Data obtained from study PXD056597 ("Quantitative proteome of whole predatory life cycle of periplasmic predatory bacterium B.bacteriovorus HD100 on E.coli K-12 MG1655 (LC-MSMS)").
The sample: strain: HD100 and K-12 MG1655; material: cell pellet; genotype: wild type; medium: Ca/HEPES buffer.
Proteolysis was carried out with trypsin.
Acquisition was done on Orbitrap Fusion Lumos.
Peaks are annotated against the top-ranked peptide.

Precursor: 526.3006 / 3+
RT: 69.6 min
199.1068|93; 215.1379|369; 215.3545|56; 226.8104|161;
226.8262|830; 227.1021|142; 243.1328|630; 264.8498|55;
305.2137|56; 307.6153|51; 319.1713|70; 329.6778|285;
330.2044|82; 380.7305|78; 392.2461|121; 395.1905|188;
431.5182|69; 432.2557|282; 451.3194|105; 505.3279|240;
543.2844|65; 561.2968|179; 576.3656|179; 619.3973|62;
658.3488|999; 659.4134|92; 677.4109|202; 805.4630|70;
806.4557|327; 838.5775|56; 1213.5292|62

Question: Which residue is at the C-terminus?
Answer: Arginine, symbol R.

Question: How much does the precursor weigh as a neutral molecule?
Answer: The neutral mass is 1575.880 Da, from (m/z − 1.00728) × 3.

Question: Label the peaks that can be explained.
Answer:
m/z 319.1713: y3
m/z 432.2557: y4
m/z 561.2968: y5
m/z 658.3488: y6
m/z 329.6778: y6(2+)
m/z 392.2461: b1
m/z 505.3279: b2
m/z 576.3656: b3
m/z 677.4109: b4
m/z 806.4557: b5
m/z 543.2844: y5-H2O
m/z 199.1068: internal PE-CO
m/z 215.1379: internal EL-CO
m/z 227.1021: internal PE
m/z 243.1328: internal EL
m/z 305.2137: whole tag

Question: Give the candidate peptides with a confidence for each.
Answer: [+304.2071]-SLATELPEISGR (99%)

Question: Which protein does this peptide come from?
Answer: JmjC domain-containing protein (yxbC, Q6MH74), residues 288 to 299.

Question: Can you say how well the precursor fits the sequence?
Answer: The error is +0.4 ppm, given a calculated m/z of 526.3004.